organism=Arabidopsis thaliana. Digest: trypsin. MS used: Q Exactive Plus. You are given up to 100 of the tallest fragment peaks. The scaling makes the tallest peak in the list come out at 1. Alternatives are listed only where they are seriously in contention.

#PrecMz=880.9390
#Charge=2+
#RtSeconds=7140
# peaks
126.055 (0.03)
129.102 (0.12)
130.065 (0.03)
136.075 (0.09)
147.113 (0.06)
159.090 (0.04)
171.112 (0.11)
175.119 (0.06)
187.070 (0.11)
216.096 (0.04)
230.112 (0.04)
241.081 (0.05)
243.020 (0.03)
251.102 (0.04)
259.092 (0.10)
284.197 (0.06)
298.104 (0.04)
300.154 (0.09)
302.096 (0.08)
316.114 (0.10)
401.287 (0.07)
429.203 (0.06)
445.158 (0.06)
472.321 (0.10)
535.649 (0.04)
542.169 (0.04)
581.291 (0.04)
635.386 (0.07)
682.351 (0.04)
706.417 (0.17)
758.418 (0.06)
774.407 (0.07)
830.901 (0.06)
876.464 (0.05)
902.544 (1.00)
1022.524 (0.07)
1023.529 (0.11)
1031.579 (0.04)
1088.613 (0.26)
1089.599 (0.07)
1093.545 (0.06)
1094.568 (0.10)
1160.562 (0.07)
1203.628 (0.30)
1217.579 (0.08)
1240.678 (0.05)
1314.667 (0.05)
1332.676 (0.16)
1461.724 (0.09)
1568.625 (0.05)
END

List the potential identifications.
IGEEEDGEPVAYALLR
Confidence: very high

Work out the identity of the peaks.
y1 (175.119), y3 (401.287), y4 (472.321), y5 (635.386), y6 (706.417), y8 (902.544), y9 (1031.579), y10 (1088.613), y11 (1203.628), y12 (1332.676), y13 (1461.724), b2 (171.112), b3 (300.154), b4 (429.203), y12-H2O (1314.667), int GE (187.070), int EE-H2O (241.081), int EE (259.092), int GEE-H2O (298.104), int EDG (302.096), int GEE (316.114), int GEEE (445.158), Y immonium (136.075)

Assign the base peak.
m/z 902.544 is identified as y8, representing the last 8 residues (PVAYALLR), charge 1+.

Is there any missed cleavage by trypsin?
Zero missed sites.

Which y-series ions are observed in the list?
y1, y3, y4, y5, y6, y8, y9, y10, y11, y12 and y13.

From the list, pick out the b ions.
b2, b3 and b4.